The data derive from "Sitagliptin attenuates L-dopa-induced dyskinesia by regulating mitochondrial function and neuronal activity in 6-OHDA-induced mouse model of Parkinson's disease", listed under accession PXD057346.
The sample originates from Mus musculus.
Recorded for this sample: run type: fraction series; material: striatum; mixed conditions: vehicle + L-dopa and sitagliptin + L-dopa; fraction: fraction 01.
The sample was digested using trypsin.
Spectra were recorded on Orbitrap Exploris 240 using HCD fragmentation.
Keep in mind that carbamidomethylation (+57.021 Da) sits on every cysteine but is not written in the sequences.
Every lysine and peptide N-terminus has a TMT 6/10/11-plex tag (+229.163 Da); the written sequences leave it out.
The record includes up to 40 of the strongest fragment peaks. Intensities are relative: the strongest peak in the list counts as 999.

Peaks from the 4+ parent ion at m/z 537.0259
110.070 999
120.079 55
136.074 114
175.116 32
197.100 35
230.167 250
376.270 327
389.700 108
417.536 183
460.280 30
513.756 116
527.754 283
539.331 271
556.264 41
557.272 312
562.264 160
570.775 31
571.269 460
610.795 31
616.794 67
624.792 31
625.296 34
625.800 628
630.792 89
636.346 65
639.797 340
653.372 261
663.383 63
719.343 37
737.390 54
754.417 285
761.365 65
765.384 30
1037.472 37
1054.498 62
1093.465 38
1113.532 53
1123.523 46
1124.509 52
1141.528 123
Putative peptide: YNRDFESHITNYK, firm, 99%
Theoretical neutral mass: 2144.1056 Da
Source protein: Eukaryotic translation initiation factor 3 subunit C (Eif3c, Q8R1B4)
Observed mass: 2144.074 Da
Order taken from the database: Y1-D4, F5-E6
Fragment assignments:
mz,ion
110.070,imm(H)
571.269,b7++
639.797,b8++
376.270,y1
754.417,y4
527.754,b6++
539.331,y2
653.372,y3
230.167,tag ion
562.264,b7-H2O++
1141.528,b7
136.074,imm(Y)
389.700,b4++
630.792,b8-H2O++
761.365,b4-NH3
636.346,y3-NH3
1054.498,b6
120.079,imm(F)
737.390,y4-NH3
1113.532,a7
1124.509,b7-NH3
1123.523,b7-H2O
1037.472,b6-NH3